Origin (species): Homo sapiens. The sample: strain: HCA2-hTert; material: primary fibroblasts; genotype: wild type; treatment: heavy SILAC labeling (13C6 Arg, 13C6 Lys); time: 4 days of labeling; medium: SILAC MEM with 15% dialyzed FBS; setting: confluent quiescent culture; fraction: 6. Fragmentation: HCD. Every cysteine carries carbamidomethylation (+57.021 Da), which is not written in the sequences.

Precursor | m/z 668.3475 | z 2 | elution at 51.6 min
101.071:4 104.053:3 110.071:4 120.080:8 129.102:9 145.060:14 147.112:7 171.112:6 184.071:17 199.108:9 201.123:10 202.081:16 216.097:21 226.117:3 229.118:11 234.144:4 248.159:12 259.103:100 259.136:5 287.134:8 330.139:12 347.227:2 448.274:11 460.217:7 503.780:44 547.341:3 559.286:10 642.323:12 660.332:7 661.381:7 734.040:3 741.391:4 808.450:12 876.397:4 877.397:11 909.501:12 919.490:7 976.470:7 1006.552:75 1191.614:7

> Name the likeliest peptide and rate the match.
1. [Carbamyl]-TGGAPTFNVTVTK [99%]

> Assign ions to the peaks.
- y1 +K, 147.11
- y2 +T, 248.16
- y3 +V, 347.23
- y4 +T, 448.27
- y5 +V, 547.34
- y6 +N, 661.38
- y7 +F, 808.45
- y8 +T, 909.50
- y9 +P, 1006.55
- y9²⁺, 503.78
- b1 +[Carbamyl]-T, 145.06
- b2 +G, 202.08
- b3 +G, 259.10
- b4 +A, 330.14
- y1-H2O, 129.10
- b2-H2O, 184.07
- int PT-CO, 171.11
- int PT, 199.11
- int VT, 201.12
- int GAP, 226.12
- int PTFN, 460.22
- int PTFNV, 559.29
- int PTFNVT, 660.33
- F immonium, 120.08

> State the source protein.
Profilin-1 (PFN1, P07737), residues 93 to 105.